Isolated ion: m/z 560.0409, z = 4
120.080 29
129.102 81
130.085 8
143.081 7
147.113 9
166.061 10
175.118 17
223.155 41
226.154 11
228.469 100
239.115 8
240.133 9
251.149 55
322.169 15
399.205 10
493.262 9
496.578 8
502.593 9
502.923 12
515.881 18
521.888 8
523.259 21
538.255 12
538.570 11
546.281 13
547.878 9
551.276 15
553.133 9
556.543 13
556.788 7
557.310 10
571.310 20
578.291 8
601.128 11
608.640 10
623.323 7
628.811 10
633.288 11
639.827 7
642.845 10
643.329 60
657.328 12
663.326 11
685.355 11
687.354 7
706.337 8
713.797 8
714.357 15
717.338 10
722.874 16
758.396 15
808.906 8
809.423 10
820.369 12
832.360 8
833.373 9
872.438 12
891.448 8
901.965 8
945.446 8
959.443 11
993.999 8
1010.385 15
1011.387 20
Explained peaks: y1 (175.12) | y3 (399.21) | y4 (546.28) | y5 (643.33) | y5^2 (322.17) | y6 (714.36) | y8 (872.44) | y20^2 (994.00) | b2 (251.15) | b12^2 (571.31) | y13-H2O^2 (722.87) | a2 (223.16) | imm F (120.08)
Proposed sequence: HLGGAGQGPRPLHSGTAPFHSR [good]
PTMs: none
Precursor mass error: -0.8 ppm
Explained intensity: 31%
Backbone bonds with an ion: 8 of 21
From protein: Alpha-(1,3)-fucosyltransferase 4 (FUT4, P22083)
Organism: Homo sapiens
Stretches of unproven order: H1-L2, G3-L12, H13-S14, G15-T16, H20-S21

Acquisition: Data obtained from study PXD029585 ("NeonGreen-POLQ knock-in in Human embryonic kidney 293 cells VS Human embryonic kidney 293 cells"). The sample was sourced from Homo sapiens. Experimental condition: strain: HEK-293T; material: nuclear extract; extract: mNeonGreen-Trap immunoprecipitation. Proteins were subjected to digestion with trypsin. Instrument: Orbitrap Exploris 480 (fragmentation by HCD).